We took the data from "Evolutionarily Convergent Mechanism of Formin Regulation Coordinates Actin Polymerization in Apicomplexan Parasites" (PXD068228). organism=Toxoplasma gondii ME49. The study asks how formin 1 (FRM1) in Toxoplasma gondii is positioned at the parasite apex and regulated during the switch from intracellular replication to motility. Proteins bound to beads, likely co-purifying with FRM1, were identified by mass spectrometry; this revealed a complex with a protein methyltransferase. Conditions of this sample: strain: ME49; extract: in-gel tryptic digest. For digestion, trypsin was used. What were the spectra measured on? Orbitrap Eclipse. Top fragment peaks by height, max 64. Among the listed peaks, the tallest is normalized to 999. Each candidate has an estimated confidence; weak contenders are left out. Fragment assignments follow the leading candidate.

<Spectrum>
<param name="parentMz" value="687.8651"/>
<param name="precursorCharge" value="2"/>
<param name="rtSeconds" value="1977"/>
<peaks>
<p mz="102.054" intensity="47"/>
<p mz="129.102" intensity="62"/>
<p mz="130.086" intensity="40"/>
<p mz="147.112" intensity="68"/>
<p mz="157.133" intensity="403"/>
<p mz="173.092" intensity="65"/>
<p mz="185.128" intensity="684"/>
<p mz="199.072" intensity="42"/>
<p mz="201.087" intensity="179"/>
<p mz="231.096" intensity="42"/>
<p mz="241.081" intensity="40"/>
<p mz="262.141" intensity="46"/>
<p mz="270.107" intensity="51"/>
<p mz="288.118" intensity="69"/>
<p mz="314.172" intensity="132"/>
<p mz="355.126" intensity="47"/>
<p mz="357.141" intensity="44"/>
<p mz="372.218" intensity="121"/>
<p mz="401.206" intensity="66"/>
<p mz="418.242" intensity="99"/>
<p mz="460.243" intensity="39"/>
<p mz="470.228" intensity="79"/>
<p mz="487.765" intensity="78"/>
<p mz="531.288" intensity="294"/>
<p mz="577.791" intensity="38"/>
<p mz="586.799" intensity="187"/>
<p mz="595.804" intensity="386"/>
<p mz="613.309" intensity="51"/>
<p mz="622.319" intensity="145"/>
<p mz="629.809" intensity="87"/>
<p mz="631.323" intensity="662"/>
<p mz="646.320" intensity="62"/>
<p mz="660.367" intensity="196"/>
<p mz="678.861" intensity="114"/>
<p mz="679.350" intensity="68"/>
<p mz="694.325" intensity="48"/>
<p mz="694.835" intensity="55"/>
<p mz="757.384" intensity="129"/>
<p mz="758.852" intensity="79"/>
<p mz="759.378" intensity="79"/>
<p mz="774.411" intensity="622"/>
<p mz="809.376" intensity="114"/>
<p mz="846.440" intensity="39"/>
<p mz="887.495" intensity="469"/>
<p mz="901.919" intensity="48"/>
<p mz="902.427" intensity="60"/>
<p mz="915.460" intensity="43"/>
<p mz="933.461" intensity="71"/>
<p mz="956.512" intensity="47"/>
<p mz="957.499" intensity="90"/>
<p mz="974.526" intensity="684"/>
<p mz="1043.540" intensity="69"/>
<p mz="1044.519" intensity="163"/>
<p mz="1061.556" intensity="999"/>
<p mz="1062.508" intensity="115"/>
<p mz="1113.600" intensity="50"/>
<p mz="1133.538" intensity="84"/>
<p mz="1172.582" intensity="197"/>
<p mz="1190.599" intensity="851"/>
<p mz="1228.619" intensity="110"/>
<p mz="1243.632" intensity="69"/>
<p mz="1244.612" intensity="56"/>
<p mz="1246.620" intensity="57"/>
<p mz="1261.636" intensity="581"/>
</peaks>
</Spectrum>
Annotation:
| m/z | ion |
|---|---|
| 147.112 | y1 +K |
| 262.141 | y2 +D |
| 418.242 | y3 +R |
| 660.367 | y5 +EL |
| 774.411 | y6 +N |
| 887.495 | y7 +L |
| 974.526 | y8 +S |
| 487.765 | y8++ |
| 1061.556 | y9 +S |
| 531.288 | y9++ |
| 1190.599 | y10 +E |
| 595.804 | y10++ |
| 1261.636 | y11 +A |
| 631.323 | y11++ |
| 185.128 | b2 +IA |
| 314.172 | b3 +E |
| 401.206 | b4 +S |
| 957.499 | b9 |
| 1113.600 | b10 +R |
| 1228.619 | b11 +D |
| 129.102 | y1-H2O |
| 130.086 | y1-NH3 |
| 757.384 | y6-NH3 |
| 956.512 | y8-H2O |
| 1043.540 | y9-H2O |
| 1044.519 | y9-NH3 |
| 1172.582 | y10-H2O |
| 586.799 | y10-H2O++ |
| 1243.632 | y11-H2O |
| 1244.612 | y11-NH3 |
| 622.319 | y11-H2O++ |
| 470.228 | b5-H2O |
| 157.133 | a2 |
| 678.861 | parent-H2O++ |
| 679.350 | parent-NH3++ |
| 173.092 | int(AE-CO) |
| 201.087 | int(AE) |
| 270.107 | int(AES-H2O) |
| 288.118 | int(AES) |
| 102.054 | Imm-E |
Shortlist:
1. IAESSLNELRDK | secure, 99%
Error: +0.4 ppm | Explained intensity: 86% | Backbone bonds with an ion: 10 of 11 | Source protein: Uncharacterized protein (TGME49_308860, A0A125YYN9) | Position in protein: 335-346 | Order taken from the database: E8-L9